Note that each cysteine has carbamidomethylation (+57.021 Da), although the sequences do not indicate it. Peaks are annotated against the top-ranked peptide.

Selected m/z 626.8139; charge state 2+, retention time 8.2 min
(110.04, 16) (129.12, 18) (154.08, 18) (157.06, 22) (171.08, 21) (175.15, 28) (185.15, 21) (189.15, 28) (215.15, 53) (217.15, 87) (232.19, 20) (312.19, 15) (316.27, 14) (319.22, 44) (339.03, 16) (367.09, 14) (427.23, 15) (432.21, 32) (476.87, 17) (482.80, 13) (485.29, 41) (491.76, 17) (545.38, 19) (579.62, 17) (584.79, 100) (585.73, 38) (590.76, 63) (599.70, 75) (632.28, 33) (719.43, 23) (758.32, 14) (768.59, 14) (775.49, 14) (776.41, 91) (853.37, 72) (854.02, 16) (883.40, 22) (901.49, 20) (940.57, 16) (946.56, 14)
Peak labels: [(157.06, "y_1-H2O"), (175.15, "y_1"), (215.15, "a_2"), (232.19, "y_2"), (312.19, "b_3-H2O"), (319.22, "y_3"), (432.21, "y_4"), (545.38, "y_5"), (632.28, "y_6"), (719.43, "y_7"), (776.41, "y_8")]
Proposed sequence: ELSM(ox)GSSLLSGR (almost certain, 99%)
PTMs: oxidation on M4
Elemental formula: C50H89N15O20S
Calculated mass: 1251.6129 Da
Matched intensity: 31%
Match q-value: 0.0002

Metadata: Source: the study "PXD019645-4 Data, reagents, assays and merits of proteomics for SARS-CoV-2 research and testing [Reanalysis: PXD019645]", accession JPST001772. Proteins were proteolysed with trypsin. The mass spectrometer was Orbitrap Fusion Lumos. Fragment m/z values are accurate only to about 0.5.